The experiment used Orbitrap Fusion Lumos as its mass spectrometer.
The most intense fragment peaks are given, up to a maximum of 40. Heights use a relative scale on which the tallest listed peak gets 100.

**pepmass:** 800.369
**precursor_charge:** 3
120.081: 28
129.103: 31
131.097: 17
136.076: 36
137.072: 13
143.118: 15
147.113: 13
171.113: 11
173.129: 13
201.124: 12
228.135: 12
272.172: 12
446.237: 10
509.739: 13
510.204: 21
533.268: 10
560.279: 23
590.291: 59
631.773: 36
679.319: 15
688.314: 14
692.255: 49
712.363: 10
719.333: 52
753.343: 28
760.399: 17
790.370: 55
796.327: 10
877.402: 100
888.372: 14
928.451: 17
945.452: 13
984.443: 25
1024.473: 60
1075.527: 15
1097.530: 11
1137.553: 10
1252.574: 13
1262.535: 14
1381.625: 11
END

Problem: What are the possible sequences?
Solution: {"M[Oxidation]KSM[Oxidation]PPSNLEDLFSAEGSSSPR": "confident"}

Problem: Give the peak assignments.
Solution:
120.081 imm. F
228.135 NL internal
272.172 y2
446.237 y4
509.739 b9²⁺
510.204 b4
533.268 y5
560.279 y11-H2O²⁺
590.291 y6
631.773 b11²⁺
679.319 b12-H2O²⁺
688.314 b12²⁺
719.333 y7
753.343 b13-NH3²⁺
790.370 y8
877.402 y9
945.452 y18²⁺
1024.473 y10
1137.553 y11
1252.574 y12
1262.535 b11
1381.625 y13

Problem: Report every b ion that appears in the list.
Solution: b4, b9, b11 and b12.

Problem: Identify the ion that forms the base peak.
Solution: The ion at m/z 877.402 is y9, corresponding to the last 9 residues (SAEGSSSPR), charge 1+.

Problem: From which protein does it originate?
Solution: Zinc finger CCCH domain-containing protein 30 (At2g41900, P93755), residues 477 to 498.

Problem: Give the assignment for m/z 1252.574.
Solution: The signal at m/z 1252.574 is annotated y12: the last 12 residues (DLFSAEGSSSPR), charge 1+.